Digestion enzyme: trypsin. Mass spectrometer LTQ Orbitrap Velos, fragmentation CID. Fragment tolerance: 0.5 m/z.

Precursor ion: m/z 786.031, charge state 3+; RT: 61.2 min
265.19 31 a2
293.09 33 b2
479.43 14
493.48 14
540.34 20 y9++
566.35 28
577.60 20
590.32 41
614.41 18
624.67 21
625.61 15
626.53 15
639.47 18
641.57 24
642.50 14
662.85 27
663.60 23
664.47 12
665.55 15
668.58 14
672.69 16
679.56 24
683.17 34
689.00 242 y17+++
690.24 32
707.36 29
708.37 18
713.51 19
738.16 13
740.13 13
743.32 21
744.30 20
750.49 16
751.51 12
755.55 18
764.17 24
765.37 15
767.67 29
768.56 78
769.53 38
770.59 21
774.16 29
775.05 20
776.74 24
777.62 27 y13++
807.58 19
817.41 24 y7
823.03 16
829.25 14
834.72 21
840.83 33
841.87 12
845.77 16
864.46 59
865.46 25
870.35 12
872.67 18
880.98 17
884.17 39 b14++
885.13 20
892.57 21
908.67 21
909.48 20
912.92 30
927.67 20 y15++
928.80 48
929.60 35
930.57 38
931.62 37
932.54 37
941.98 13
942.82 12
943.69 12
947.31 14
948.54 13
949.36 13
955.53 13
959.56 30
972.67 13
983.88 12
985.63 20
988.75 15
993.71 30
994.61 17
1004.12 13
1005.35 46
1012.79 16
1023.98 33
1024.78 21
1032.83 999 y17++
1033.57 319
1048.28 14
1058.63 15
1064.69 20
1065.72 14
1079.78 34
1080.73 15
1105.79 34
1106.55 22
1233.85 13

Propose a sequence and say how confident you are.
YEPLYHPDYVFDQVEQADK
Probability correct: 0.99

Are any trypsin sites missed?
Missed cleavages: none.

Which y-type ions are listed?
y7, y9, y13, y15 and y17.

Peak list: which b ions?
b2 and b14.